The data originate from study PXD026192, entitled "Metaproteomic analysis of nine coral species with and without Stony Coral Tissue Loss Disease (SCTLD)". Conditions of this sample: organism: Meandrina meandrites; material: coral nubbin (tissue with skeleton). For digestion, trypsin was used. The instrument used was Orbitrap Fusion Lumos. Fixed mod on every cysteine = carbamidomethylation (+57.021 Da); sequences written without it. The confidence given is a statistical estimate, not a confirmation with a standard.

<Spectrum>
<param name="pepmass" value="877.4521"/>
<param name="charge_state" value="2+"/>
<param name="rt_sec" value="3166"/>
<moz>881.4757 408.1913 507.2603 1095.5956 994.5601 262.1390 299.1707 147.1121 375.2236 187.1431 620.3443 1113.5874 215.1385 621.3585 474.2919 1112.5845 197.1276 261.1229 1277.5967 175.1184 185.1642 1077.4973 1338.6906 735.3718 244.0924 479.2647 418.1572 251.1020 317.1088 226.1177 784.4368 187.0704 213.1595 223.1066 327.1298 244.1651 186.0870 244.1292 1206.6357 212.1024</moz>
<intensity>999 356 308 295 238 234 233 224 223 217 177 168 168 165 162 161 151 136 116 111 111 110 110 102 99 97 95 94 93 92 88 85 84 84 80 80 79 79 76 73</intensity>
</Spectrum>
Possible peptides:
  ITSNDQTLPYFVIN[+0.9840]K - 99%
Molecular formula: C80H124N18O26
Theoretical neutral mass: 1752.8934 Da
Backbone bonds with an ion: 10 of 14
Precursor neutral mass: 1752.890 Da
Stretches of unproven order: I1-T2, S3-N4, D5-Q6, P9-Y10
Interpreted peaks: y1 = 147.1121, internal-VI-CO = 185.1642, a2 = 187.1431, b2-H2O = 197.1276, internal-VI = 213.1595, b2 = 215.1385, internal-DQ = 244.0924, y2-H2O = 244.1292, internal-PY = 261.1229, y2 = 262.1390, internal-SND = 317.1088, y3 = 375.2236, internal-PYF = 408.1913, internal-TSND = 418.1572, y4 = 474.2919, internal-PYFV = 507.2603, internal-PYFVI = 620.3443, y5 = 621.3585, internal-PYFVIN[+0.9840] = 735.3718, y7 = 881.4757, y8 = 994.5601, y9 = 1095.5956, y10-NH3 = 1206.6357, y11 = 1338.6906